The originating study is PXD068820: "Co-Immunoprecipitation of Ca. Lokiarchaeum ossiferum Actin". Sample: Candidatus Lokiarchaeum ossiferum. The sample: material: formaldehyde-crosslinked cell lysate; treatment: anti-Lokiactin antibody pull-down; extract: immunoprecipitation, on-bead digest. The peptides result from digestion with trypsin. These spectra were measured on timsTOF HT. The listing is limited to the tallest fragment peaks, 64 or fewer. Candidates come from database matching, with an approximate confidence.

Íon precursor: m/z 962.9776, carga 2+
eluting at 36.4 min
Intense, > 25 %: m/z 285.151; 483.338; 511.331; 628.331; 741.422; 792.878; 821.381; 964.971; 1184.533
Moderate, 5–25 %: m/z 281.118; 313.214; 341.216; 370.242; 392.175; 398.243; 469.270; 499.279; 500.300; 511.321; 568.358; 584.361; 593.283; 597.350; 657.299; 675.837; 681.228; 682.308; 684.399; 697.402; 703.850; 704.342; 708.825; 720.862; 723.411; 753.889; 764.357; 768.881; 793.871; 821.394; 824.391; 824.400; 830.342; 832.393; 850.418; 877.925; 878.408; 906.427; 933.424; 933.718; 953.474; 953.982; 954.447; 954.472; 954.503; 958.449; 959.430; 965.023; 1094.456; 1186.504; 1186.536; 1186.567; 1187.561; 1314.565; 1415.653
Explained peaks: 341.22 -> b(4), 370.24 -> a(5), 398.24 -> b(5), 511.32 -> b(6), 657.30 -> y(12)²⁺, 723.41 -> b(8)-H2O, 741.42 -> b(8), 764.36 -> y(7), 792.88 -> y(15)²⁺, 821.38 -> y(8), 824.40 -> b(17)²⁺, 877.93 -> y(17)²⁺, 906.43 -> y(18)²⁺, 953.98 -> precursor-H2O²⁺, 954.47 -> precursor-NH3²⁺, 958.45 -> y(9), 1184.53 -> y(11)
Candidate sequences:
#1 IGGIGITEPEHGSDAVNMK, 0.99
Formula: C81H133N23O29S | Calculated mass: 1923.9360 Da | Error: +2.4 ppm | Intensity explained: 38% | From protein: Crotonobetainyl-CoA reductase (NEF87_003131, A0ABY6HW85) | Position in protein: 148-166 | Protein's organism: Candidatus Lokiarchaeum | Measured neutral mass: 1923.941 Da | Order taken from the database: G3-I4, P9-E10, S13-N17, M18-K19